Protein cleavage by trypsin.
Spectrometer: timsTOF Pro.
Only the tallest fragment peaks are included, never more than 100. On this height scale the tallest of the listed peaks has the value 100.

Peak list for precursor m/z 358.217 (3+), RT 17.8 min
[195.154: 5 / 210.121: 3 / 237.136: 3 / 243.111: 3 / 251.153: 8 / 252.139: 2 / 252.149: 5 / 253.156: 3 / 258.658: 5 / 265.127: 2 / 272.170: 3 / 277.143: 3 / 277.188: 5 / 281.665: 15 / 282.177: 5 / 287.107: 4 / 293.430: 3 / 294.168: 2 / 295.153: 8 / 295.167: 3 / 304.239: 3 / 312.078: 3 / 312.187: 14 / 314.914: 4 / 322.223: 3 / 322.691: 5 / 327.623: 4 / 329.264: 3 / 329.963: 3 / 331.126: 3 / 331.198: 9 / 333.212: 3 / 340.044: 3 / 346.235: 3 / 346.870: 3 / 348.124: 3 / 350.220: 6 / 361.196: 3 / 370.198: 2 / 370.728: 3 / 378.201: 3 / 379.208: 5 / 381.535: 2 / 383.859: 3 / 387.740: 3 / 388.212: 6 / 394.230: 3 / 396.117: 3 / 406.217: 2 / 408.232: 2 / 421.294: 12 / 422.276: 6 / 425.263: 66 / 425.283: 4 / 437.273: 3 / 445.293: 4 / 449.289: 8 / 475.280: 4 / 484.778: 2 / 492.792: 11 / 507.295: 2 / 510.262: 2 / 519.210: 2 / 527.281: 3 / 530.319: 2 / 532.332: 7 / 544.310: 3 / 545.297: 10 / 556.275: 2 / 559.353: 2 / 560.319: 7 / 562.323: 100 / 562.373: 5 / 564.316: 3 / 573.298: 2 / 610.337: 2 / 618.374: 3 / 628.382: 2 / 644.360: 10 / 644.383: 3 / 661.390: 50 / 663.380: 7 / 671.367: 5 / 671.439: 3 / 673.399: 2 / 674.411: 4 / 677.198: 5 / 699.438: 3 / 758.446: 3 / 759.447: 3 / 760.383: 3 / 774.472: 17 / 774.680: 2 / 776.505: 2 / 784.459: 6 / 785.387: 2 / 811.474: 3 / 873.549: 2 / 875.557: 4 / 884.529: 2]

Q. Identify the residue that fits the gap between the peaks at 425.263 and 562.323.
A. Gap: 137.060 | Match: histidine (H) | Residue mass: 137.059

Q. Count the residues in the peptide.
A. Length: 9 residues.

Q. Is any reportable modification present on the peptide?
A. No modifications to list.

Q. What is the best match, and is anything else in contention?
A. AQVLVHLHR 0.98

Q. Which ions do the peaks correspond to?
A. 425.263: y3+ | 562.323: y4+ | 281.665: y4++ | 661.390: y5+ | 331.198: y5++ | 774.472: y6+ | 387.740: y6++ | 873.549: y7+ | 437.273: y7++ | 294.168: y2-H2O+ | 295.153: y2-NH3+ | 408.232: y3-NH3+ | 544.310: y4-H2O+ | 545.297: y4-NH3+ | 644.360: y5-NH3+ | 492.792: y8-NH3++ | 237.136: internal VH | 251.153: internal HL | 350.220: internal LVH | 388.212: internal HLH | 449.289: internal VLVH

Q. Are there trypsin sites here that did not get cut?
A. Zero.

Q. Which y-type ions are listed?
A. y3, y4, y5, y6 and y7.